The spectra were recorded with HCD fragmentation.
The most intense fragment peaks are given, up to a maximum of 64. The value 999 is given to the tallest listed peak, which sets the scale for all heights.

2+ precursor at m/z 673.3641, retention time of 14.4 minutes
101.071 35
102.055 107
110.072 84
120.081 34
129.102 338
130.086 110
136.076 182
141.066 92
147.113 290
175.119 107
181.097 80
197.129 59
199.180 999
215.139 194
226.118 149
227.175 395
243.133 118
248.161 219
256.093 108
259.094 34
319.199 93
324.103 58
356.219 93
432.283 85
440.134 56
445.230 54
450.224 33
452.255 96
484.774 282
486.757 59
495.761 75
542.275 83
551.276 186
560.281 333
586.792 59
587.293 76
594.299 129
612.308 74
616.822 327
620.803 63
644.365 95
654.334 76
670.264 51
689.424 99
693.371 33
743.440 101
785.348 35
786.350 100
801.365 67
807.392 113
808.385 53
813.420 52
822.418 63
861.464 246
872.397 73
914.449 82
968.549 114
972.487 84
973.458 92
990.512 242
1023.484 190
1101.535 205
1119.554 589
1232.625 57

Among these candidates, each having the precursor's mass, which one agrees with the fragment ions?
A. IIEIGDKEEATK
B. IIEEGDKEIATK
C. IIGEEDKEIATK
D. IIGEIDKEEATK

Choice B, IIEEGDKEIATK. Number of matched b and y ions: 11 for A, 16 for B, 12 for C and 8 for D.

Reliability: 99%
Fragment annotation:
| m/z | ion |
|---|---|
| 147.113 | y(1) |
| 248.161 | y(2) |
| 319.199 | y(3) |
| 432.283 | y(4) |
| 689.424 | y(6) |
| 861.464 | y(8) |
| 990.512 | y(9) |
| 495.761 | y(9)²⁺ |
| 1119.554 | y(10) |
| 560.281 | y(10)²⁺ |
| 1232.625 | y(11) |
| 616.822 | y(11)²⁺ |
| 227.175 | b(2) |
| 356.219 | b(3) |
| 542.275 | b(5) |
| 914.449 | b(8) |
| 129.102 | y(1)-H2O |
| 130.086 | y(1)-NH3 |
| 972.487 | y(9)-H2O |
| 486.757 | y(9)-H2O²⁺ |
| 1101.535 | y(10)-H2O |
| 551.276 | y(10)-H2O²⁺ |
| 199.180 | a(2) |
| 215.139 | int IE-CO |
| 243.133 | int IE |
| 259.094 | int EE |
| 102.055 | immonium E |